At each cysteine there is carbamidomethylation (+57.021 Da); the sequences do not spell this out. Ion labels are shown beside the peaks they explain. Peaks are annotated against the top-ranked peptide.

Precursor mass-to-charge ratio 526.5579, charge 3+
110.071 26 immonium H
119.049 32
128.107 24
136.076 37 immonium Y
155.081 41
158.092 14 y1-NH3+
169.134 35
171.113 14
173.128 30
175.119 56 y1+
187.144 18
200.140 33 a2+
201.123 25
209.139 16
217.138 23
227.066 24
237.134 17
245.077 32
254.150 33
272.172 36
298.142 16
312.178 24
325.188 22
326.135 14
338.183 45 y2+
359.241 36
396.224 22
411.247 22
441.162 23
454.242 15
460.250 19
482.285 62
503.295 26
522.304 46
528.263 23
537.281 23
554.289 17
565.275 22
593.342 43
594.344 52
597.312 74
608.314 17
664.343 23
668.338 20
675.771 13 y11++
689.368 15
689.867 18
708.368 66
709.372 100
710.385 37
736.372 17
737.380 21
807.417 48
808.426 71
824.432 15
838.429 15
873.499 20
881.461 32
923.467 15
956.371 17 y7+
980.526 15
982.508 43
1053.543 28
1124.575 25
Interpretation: NIAGEHSDWDDYR
Conf.: highly likely
Formula: C67H92N20O25 | Calculated monoisotopic mass: 1576.6542 Da | Precursor mass error: -1.5 ppm | Intensity explained: 13% | Backbone bonds with an ion: 4 of 12 | Source protein: F420H(2)-dependent reductase Rv1155 (Rv1155, O06553) | Precursor neutral mass: 1576.652 Da
Probable co-eluting peptide: VTPGVAATGNLDAVHR, charge 3, m/z 526.62; its peaks: 201.123 -> b2+ | 312.178 -> y2+ | 411.247 -> y3+ | 482.285 -> y4+ | 597.312 -> y5+ | 824.432 -> y7+ | 881.461 -> y8+ | 982.508 -> y9+ | 1053.543 -> y10+ | 1124.575 -> y11+

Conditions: The sample material stems from Mycobacterium tuberculosis H37Rv. The protease used was trypsin. For these measurements the instrument was Orbitrap Eclipse.